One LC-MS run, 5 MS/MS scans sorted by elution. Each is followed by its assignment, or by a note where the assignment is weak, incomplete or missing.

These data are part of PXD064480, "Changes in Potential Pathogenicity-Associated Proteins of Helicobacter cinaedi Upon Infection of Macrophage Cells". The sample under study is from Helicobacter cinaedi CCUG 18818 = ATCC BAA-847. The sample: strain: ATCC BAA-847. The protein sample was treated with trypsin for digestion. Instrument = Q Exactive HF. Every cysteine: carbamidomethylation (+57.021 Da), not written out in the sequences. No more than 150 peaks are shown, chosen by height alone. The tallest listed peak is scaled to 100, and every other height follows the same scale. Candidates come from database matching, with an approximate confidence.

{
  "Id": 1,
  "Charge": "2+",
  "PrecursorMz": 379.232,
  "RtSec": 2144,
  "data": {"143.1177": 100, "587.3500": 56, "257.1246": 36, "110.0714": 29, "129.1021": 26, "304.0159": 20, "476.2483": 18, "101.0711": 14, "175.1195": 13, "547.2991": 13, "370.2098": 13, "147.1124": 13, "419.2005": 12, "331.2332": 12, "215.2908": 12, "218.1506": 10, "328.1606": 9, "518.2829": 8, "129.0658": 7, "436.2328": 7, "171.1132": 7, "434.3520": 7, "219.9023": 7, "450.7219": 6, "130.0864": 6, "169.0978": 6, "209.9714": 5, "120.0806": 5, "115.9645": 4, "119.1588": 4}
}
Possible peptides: {"GIGAQIAK": 0.75, "another sequence or form": 0.25}
Neutral mass: 756.449 Da
Fragment assignments: y1 +K = 147.1124; y2 +A = 218.1506; y3 +I = 331.2332; y6 +GAQ = 587.3500; b2 +GI = 171.1132; y1-H2O = 129.1021; y1-NH3 = 130.0864; a2 = 143.1177; int(GA) = 129.0658; int(GAQ) = 257.1246; int(IGAQ) = 370.2098; immonium Q = 101.0711

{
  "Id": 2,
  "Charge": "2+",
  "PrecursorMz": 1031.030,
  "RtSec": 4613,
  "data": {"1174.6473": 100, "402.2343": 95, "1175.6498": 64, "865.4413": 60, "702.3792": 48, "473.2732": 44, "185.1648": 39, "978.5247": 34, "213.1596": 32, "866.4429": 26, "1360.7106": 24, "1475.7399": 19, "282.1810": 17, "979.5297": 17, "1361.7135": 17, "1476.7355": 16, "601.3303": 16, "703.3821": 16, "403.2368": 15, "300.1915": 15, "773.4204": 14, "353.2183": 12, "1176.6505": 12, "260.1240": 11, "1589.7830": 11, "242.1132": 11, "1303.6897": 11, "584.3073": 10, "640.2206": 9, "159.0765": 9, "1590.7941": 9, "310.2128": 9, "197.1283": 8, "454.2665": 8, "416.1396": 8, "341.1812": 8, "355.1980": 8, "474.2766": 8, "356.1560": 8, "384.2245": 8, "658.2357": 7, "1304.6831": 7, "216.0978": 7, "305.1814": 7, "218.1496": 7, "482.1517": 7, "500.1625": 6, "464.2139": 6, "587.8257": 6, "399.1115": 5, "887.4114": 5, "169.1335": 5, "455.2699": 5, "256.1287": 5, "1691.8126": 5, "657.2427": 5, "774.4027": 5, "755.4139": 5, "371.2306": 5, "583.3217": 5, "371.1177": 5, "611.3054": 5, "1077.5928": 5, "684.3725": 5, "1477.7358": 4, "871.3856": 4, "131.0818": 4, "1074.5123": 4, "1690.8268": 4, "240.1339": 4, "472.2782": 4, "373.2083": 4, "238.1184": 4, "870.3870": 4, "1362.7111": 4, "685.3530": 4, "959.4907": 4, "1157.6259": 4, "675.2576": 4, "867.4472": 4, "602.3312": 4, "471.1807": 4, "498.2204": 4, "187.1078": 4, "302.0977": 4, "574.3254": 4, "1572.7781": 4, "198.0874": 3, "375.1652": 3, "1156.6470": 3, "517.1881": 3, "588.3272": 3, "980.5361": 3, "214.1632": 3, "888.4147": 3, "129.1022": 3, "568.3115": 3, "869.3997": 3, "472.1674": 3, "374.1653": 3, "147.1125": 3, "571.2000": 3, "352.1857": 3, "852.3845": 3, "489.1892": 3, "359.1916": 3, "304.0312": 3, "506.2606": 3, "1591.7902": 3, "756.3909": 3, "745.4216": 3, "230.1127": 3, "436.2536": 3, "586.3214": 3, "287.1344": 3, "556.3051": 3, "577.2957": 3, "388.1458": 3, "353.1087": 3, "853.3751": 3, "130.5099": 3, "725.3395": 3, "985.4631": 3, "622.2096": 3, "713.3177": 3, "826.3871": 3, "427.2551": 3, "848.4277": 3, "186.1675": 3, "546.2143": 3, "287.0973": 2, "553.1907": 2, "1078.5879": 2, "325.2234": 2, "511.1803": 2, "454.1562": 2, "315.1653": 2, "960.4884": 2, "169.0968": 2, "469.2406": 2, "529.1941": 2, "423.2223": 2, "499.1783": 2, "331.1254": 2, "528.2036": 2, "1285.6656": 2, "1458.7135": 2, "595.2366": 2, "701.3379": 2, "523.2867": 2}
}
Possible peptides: no reliable match
Neutral mass: 2060.045 Da

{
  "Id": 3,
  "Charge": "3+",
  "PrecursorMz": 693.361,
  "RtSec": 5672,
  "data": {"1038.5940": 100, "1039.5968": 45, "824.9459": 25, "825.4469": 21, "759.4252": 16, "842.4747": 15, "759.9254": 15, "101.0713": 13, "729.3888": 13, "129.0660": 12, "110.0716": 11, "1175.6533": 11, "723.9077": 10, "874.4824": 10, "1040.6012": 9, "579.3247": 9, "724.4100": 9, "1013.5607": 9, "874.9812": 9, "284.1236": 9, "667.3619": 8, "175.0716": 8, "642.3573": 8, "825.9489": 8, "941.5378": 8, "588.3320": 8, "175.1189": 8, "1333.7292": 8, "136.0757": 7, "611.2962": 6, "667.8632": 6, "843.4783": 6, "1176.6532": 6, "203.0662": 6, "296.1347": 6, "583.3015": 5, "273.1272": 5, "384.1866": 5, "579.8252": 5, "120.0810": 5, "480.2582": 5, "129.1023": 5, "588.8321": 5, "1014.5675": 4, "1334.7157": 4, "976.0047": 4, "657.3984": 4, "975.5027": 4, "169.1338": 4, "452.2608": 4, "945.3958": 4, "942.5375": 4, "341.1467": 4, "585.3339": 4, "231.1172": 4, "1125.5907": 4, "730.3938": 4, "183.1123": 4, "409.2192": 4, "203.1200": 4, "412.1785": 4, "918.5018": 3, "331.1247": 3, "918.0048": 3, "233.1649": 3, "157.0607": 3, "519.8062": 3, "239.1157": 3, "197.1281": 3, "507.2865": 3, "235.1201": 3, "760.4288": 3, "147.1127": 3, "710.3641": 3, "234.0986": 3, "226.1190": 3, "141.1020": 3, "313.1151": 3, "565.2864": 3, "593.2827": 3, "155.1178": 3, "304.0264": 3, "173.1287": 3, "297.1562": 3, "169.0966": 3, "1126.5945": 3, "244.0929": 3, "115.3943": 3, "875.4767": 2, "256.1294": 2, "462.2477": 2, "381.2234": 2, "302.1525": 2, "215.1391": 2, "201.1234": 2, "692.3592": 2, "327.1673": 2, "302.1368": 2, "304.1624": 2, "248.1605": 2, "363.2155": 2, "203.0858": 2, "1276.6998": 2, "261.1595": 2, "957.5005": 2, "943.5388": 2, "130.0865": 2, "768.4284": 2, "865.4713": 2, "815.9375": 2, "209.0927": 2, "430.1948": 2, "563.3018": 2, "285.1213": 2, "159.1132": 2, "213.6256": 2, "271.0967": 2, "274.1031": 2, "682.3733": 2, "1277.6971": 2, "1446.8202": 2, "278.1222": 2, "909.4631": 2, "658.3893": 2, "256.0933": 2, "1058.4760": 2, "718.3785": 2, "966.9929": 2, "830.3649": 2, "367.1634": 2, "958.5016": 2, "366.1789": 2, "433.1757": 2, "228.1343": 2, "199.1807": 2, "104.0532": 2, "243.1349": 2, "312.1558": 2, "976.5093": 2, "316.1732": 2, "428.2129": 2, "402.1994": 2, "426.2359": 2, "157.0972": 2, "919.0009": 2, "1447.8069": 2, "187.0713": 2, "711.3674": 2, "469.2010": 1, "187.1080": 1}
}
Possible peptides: no confident match
Neutral mass: 2077.061 Da

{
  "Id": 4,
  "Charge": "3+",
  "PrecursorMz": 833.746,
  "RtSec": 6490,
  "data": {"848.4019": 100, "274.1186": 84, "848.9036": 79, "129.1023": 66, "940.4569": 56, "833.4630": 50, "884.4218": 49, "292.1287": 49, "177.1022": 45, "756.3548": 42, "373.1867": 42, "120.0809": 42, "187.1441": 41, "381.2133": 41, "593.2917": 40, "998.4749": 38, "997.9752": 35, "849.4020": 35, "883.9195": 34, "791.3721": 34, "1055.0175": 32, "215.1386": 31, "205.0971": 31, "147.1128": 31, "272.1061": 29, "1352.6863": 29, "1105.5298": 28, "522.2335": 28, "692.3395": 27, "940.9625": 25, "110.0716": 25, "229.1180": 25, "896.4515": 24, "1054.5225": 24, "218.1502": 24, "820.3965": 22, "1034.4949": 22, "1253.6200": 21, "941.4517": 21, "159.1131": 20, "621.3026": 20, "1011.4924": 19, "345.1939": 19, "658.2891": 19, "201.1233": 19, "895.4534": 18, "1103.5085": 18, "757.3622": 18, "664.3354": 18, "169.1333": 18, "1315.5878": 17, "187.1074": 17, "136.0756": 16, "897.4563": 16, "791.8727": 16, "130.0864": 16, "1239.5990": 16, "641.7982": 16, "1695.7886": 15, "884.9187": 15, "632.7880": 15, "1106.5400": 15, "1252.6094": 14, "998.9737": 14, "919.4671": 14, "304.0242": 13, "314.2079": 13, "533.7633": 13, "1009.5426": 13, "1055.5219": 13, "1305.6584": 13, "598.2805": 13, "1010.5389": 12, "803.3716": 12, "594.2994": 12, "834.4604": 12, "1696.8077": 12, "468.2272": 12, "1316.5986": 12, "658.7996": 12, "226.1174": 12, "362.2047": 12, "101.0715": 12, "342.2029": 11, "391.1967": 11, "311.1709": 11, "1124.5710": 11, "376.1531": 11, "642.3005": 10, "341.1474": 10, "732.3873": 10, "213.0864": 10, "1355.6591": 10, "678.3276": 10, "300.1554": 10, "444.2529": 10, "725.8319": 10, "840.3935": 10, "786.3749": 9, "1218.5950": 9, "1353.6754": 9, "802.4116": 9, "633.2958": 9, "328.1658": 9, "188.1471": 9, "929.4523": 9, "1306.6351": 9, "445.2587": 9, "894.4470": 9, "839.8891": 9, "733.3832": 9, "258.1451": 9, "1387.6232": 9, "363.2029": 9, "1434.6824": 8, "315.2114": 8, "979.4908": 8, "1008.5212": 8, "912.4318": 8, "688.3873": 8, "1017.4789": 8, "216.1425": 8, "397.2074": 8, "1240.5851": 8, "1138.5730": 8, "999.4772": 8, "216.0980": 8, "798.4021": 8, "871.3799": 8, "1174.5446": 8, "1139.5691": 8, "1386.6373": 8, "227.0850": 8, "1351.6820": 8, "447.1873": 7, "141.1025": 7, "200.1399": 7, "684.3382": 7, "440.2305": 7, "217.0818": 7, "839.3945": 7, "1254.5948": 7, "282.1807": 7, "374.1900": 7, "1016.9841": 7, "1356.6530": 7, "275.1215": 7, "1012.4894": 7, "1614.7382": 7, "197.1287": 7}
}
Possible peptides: no reliable match
Neutral mass: 2498.216 Da

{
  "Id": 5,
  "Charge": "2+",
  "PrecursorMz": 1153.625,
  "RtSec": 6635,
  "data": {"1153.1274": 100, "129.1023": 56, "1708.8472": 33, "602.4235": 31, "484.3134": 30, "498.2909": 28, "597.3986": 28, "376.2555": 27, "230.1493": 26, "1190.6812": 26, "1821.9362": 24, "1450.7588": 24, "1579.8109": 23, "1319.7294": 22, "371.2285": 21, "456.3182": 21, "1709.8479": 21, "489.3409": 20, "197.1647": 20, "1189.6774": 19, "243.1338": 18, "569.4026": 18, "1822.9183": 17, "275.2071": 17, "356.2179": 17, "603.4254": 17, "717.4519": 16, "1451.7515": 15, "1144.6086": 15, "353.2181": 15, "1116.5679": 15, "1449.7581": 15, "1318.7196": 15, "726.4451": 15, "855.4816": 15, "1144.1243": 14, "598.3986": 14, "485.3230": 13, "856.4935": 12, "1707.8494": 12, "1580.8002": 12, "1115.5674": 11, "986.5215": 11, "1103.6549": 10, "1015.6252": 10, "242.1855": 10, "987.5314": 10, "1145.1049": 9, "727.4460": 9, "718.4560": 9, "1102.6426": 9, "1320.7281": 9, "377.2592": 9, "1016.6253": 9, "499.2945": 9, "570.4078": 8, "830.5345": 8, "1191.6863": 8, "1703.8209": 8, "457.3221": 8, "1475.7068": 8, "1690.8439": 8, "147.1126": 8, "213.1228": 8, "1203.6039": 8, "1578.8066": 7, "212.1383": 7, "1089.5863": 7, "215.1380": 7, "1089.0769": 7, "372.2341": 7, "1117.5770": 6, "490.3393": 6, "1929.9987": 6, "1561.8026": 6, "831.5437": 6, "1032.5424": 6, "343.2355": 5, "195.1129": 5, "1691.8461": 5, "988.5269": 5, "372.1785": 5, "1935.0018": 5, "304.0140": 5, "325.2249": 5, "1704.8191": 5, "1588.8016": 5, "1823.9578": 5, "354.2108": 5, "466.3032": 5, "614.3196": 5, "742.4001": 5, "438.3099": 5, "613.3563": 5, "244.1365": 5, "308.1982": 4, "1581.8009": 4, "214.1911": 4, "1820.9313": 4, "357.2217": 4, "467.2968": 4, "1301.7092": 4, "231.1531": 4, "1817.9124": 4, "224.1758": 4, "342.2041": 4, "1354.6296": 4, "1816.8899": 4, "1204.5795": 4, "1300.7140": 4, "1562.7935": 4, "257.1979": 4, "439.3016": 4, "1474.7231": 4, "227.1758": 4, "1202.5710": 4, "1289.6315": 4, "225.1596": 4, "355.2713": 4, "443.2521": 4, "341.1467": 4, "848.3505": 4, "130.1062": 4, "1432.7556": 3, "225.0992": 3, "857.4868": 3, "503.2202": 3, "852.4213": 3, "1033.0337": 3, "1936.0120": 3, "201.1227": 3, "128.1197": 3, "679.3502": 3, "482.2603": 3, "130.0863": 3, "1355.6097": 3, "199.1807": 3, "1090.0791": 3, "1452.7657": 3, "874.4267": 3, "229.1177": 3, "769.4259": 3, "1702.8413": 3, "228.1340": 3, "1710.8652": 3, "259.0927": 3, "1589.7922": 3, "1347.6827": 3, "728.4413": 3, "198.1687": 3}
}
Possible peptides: not identified
Neutral mass: 2305.235 Da